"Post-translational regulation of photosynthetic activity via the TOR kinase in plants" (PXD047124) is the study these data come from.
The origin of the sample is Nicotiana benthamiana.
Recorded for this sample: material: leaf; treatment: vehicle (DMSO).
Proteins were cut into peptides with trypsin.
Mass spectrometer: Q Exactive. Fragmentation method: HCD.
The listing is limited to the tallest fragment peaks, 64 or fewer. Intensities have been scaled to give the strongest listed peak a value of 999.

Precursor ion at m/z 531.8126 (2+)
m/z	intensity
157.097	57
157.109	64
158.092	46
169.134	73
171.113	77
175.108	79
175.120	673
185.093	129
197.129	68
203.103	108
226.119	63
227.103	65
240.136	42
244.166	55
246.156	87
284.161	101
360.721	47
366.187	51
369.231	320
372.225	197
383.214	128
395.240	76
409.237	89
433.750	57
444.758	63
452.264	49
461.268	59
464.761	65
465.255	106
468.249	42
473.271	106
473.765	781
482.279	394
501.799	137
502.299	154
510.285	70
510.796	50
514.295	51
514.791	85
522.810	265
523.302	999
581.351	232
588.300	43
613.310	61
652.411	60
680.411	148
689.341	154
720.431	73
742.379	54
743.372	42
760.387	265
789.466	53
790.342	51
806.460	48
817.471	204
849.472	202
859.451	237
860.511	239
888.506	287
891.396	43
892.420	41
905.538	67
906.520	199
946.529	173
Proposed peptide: VPERVVHAR
Estimated probability: 99%
Mods: none | Elemental formula: C46H79N17O12 | Intensity explained: 63% | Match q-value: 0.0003 | Order not shown by the fragments: V1-P2
Interpreted peaks:
523.302 → precursor-NH3++
473.765 → y8-NH3++
175.120 → y1+
482.279 → b4+
369.231 → y6++
888.506 → b8+
522.810 → precursor-H2O++
860.511 → a8+
817.471 → b7+
849.472 → y7-NH3+
946.529 → y8-NH3+
680.411 → b6+
383.214 → y3+
473.271 → y8-H2O++
409.237 → b7++
246.156 → y2+
169.134 → a2+
720.431 → y6-NH3+
197.129 → b2+
227.103 → internal PE
157.109 → y1-H2O+
444.758 → b8++
652.411 → a6+
433.750 → y7++
366.187 → y3-NH3+
360.721 → y6-NH3++
158.092 → y1-NH3+